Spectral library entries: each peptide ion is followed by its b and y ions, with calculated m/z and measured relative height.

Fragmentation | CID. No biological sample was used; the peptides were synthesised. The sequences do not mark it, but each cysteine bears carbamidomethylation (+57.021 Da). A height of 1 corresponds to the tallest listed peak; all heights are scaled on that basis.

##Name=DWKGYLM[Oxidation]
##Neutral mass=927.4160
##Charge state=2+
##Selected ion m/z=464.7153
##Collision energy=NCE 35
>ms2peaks
166.05 Th / 0.35 [y1+]; 279.14 Th / 0.35 [y2+]; 302.11 Th / 0.37 [b2+]; 382.19 Th / 0.02 [b6++]; 407.20 Th / 0.09 [y6++]; 430.21 Th / 0.07 [b3+]; 442.20 Th / 0.06 [y3+]; 487.23 Th / 0.02 [b4+]; 499.22 Th / 0.23 [y4+]; 627.32 Th / 1.00 [y5+];
650.29 Th / 0.28 [b5+]; 763.38 Th / 0.65 [b6+]

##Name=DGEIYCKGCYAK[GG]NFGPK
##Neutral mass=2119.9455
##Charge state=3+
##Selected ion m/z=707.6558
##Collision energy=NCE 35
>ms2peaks
301.19 Th / 0.02 [y3+]; 302.10 Th / 0.09 [b3+]; 402.72 Th / 0.01 [y6++]; 415.18 Th / 0.04 [b4+]; 438.24 Th / 0.03 [y7++]; 448.26 Th / 0.02 [y4+]; 519.77 Th / 0.04 [y8++]; 562.30 Th / 0.05 [y5+]; 578.25 Th / 0.02 [b5+]; 599.79 Th / 0.03 [y9++];
628.30 Th / 0.03 [y10++]; 692.35 Th / 0.04 [y11++]; 772.36 Th / 0.28 [y12++]; 780.33 Th / 0.01 [b12++]; 804.44 Th / 0.07 [y6+]; 853.89 Th / 1.00 [y13++]; 875.47 Th / 0.05 [y7+]; 910.89 Th / 0.27 [b14++]; 939.40 Th / 0.01 [b15++]; 974.96 Th / 0.03 [y15++];
1003.47 Th / 0.01 [y16++]; 1038.54 Th / 0.02 [y8+]; 1083.42 Th / 0.02 [b9+]; 1255.59 Th / 0.01 [y10+]

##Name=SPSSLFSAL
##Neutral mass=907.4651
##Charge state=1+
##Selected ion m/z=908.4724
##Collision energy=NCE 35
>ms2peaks
359.16 Th / 0.01 [b4+]; 437.24 Th / 0.09 [y4+]; 472.24 Th / 0.21 [b5+]; 550.32 Th / 0.13 [y5+]; 619.31 Th / 0.51 [b6+]; 637.36 Th / 0.04 [y6+]; 706.34 Th / 0.28 [b7+]; 724.39 Th / 0.10 [y7+]; 777.38 Th / 1.00 [b8+]; 821.44 Th / 0.03 [y8+]

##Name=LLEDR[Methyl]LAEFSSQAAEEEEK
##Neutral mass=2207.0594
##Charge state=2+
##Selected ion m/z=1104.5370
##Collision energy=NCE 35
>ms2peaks
405.20 Th / 0.07 [y3+]; 510.73 Th / 0.02 [y9++]; 534.24 Th / 0.21 [y4+]; 551.30 Th / 0.01 [b9++]; 627.78 Th / 0.02 [y11++]; 638.33 Th / 0.03 [b11++]; 641.36 Th / 0.05 [b5+]; 663.28 Th / 0.15 [y5+]; 702.36 Th / 0.03 [b12++]; 727.82 Th / 0.02 [y13++];
734.32 Th / 0.25 [y6+]; 737.88 Th / 0.03 [b13++]; 754.45 Th / 0.06 [b6+]; 805.36 Th / 0.18 [y7+]; 825.48 Th / 0.21 [b7+]; 837.92 Th / 0.03 [b15++]; 869.42 Th / 1.00 [y15++]; 902.44 Th / 0.04 [b16++]; 926.93 Th / 0.36 [y16++]; 933.42 Th / 0.08 [y8+];
954.53 Th / 0.68 [b8+]; 966.96 Th / 0.04 [b17++]; 991.45 Th / 0.09 [y17++]; 1020.45 Th / 0.16 [y9+]; 1031.48 Th / 0.05 [b18++]; 1047.99 Th / 0.05 [y18++]; 1188.63 Th / 0.21 [b10+]; 1254.55 Th / 0.38 [y11+]; 1275.66 Th / 0.16 [b11+]; 1383.59 Th / 0.12 [y12+];
1403.72 Th / 0.35 [b12+]; 1454.63 Th / 0.12 [y13+]; 1474.75 Th / 0.32 [b13+]; 1545.79 Th / 0.42 [b14+]; 1567.71 Th / 0.09 [y14+]; 1674.83 Th / 0.40 [b15+]; 1737.83 Th / 0.01 [y15+]; 1803.88 Th / 0.24 [b16+]; 1932.92 Th / 0.18 [b17+]

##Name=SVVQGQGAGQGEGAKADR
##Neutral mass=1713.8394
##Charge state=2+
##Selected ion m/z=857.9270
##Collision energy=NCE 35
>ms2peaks
286.18 Th / 0.03 [b3+]; 290.15 Th / 0.07 [y2+]; 361.18 Th / 0.20 [y3+]; 414.23 Th / 0.03 [b4+]; 466.23 Th / 0.03 [y9++]; 471.26 Th / 0.07 [b5+]; 489.28 Th / 0.15 [y4+]; 530.26 Th / 0.05 [y11++]; 558.77 Th / 0.05 [y12++]; 560.32 Th / 0.10 [y5+];
599.31 Th / 0.10 [b6+]; 617.34 Th / 0.57 [y6+]; 622.80 Th / 0.03 [y13++]; 651.31 Th / 0.27 [y14++]; 656.34 Th / 0.07 [b7+]; 715.34 Th / 0.37 [y15++]; 727.37 Th / 0.05 [b8+]; 746.38 Th / 0.10 [y7+]; 764.88 Th / 1.00 [y16++]; 770.87 Th / 0.05 [b17++];
803.40 Th / 0.47 [y8+]; 814.41 Th / 0.27 [y17++]; 912.45 Th / 0.10 [b10+]; 931.46 Th / 0.05 [y9+]; 969.47 Th / 0.03 [b11+]; 988.48 Th / 0.57 [y10+]; 1059.52 Th / 0.12 [y11+]; 1098.52 Th / 0.17 [b12+]; 1116.54 Th / 0.72 [y12+]; 1226.58 Th / 0.10 [b14+];
1244.60 Th / 0.08 [y13+]; 1301.62 Th / 0.45 [y14+]; 1354.67 Th / 0.10 [b15+]; 1425.71 Th / 0.08 [b16+]; 1429.68 Th / 0.15 [y15+]; 1528.75 Th / 0.03 [y16+]; 1540.73 Th / 0.32 [b17+]

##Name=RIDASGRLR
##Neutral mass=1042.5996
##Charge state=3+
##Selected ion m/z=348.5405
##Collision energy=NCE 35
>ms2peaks
175.12 Th / 0.04 [y1+]; 251.17 Th / 0.01 [y4++]; 270.19 Th / 0.02 [b2+]; 288.20 Th / 0.03 [y2+]; 330.20 Th / 1.00 [y6++]; 378.71 Th / 0.08 [b7++]; 385.22 Th / 0.37 [b3+]; 387.71 Th / 0.05 [y7++]; 435.25 Th / 0.02 [b8++]; 444.30 Th / 0.09 [y3+];
456.26 Th / 0.05 [b4+]

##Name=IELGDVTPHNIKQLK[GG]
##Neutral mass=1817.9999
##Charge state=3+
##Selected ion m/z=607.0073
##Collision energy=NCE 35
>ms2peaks
243.13 Th / 0.19 [b2+]; 261.16 Th / 0.02 [y1+]; 356.22 Th / 0.04 [b3+]; 413.24 Th / 0.01 [b4+]; 481.75 Th / 0.01 [b9++]; 497.79 Th / 0.02 [y7++]; 528.27 Th / 0.02 [b5+]; 546.32 Th / 0.05 [y8++]; 595.31 Th / 0.12 [b11++]; 596.84 Th / 0.07 [y9++];
627.33 Th / 0.01 [b6+]; 630.39 Th / 0.02 [y4+]; 646.38 Th / 0.05 [y10++]; 659.36 Th / 0.01 [b12++]; 703.89 Th / 0.08 [y11++]; 723.39 Th / 0.01 [b13++]; 732.40 Th / 0.51 [y12++]; 743.48 Th / 0.01 [y5+]; 779.93 Th / 0.03 [b14++]; 788.94 Th / 1.00 [y13++];
853.47 Th / 0.07 [y14++]; 1091.63 Th / 0.01 [y8+]

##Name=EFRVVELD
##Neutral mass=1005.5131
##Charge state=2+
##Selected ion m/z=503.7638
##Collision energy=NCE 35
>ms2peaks
247.13 Th / 0.40 [y2+]; 266.65 Th / 0.02 [b4++]; 277.12 Th / 0.02 [b2+]; 365.71 Th / 0.02 [y6++]; 376.17 Th / 0.31 [y3+]; 380.70 Th / 0.03 [b6++]; 433.22 Th / 0.13 [b3+]; 437.25 Th / 1.00 [b7++]; 439.24 Th / 0.02 [y7++]; 475.24 Th / 0.11 [y4+];
532.29 Th / 0.02 [b4+]; 574.31 Th / 0.12 [y5+]; 631.36 Th / 0.30 [b5+]; 730.41 Th / 0.07 [y6+]; 760.40 Th / 0.41 [b6+]; 873.48 Th / 0.22 [b7+]

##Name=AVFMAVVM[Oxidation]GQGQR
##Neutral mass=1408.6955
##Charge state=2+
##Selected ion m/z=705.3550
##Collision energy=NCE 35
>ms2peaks
303.18 Th / 0.08 [y2+]; 318.18 Th / 0.08 [b3+]; 360.20 Th / 0.70 [y3+]; 445.73 Th / 0.01 [y8++]; 449.22 Th / 0.09 [b4+]; 481.25 Th / 0.01 [y9++]; 488.26 Th / 0.19 [y4+]; 520.26 Th / 0.32 [b5+]; 545.28 Th / 1.00 [y5+]; 546.77 Th / 0.27 [y10++];
619.33 Th / 0.77 [b6+]; 620.30 Th / 0.63 [y11++]; 692.31 Th / 0.68 [y6+]; 718.40 Th / 0.28 [b7+]; 791.38 Th / 0.78 [y7+]; 865.43 Th / 0.96 [b8+]; 890.45 Th / 0.49 [y8+]; 922.45 Th / 0.18 [b9+]; 961.49 Th / 0.26 [y9+]; 1050.51 Th / 0.87 [b10+];
1092.53 Th / 0.08 [y10+]; 1107.53 Th / 0.17 [b11+]; 1235.59 Th / 0.25 [b12+]; 1239.60 Th / 0.01 [y11+]

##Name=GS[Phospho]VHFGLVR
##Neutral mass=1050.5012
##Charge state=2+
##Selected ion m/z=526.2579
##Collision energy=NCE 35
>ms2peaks
175.12 Th / 0.10 [y1+]; 274.19 Th / 0.08 [y2+]; 324.10 Th / 0.02 [b3+]; 333.13 Th / 0.01 [b6++]; 364.71 Th / 1.00 [y6++]; 387.27 Th / 0.06 [y3+]; 414.25 Th / 0.57 [y7++]; 439.20 Th / 0.02 [b8++]; 444.29 Th / 0.43 [y4+]; 461.15 Th / 0.08 [b4+];
497.75 Th / 0.21 [y8++]; 591.36 Th / 0.71 [y5+]; 608.22 Th / 0.07 [b5+]; 665.24 Th / 0.02 [b6+]; 728.42 Th / 0.20 [y6+]; 778.33 Th / 0.05 [b7+]; 877.40 Th / 0.05 [b8+]

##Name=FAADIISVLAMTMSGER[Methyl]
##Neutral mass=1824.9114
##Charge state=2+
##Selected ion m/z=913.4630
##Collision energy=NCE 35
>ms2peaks
375.20 Th / 0.30 [y3+]; 405.18 Th / 0.08 [b4+]; 462.23 Th / 0.26 [y4+]; 505.24 Th / 0.06 [y9++]; 518.26 Th / 0.17 [b5+]; 554.78 Th / 0.14 [y10++]; 593.27 Th / 0.43 [y5+]; 598.29 Th / 0.08 [y11++]; 631.34 Th / 0.25 [b6+]; 694.32 Th / 0.67 [y6+];
711.38 Th / 0.16 [y13++]; 718.38 Th / 0.21 [b7+]; 768.89 Th / 0.42 [y14++]; 804.41 Th / 0.08 [y15++]; 817.45 Th / 0.29 [b8+]; 825.36 Th / 0.94 [y7+]; 839.93 Th / 0.13 [y16++]; 896.40 Th / 1.00 [y8+]; 930.53 Th / 0.25 [b9+]; 1001.57 Th / 0.25 [b10+];
1009.48 Th / 0.78 [y9+]; 1108.55 Th / 0.09 [y10+]; 1132.61 Th / 0.21 [b11+]; 1195.58 Th / 0.29 [y11+]; 1233.65 Th / 0.28 [b12+]; 1308.67 Th / 0.28 [y12+]; 1364.70 Th / 0.08 [b13+]; 1421.75 Th / 0.04 [y13+]; 1451.73 Th / 0.24 [b14+]; 1508.75 Th / 0.04 [b15+];
1536.78 Th / 0.04 [y14+]; 1637.79 Th / 0.26 [b16+]; 1678.85 Th / 0.04 [y16+]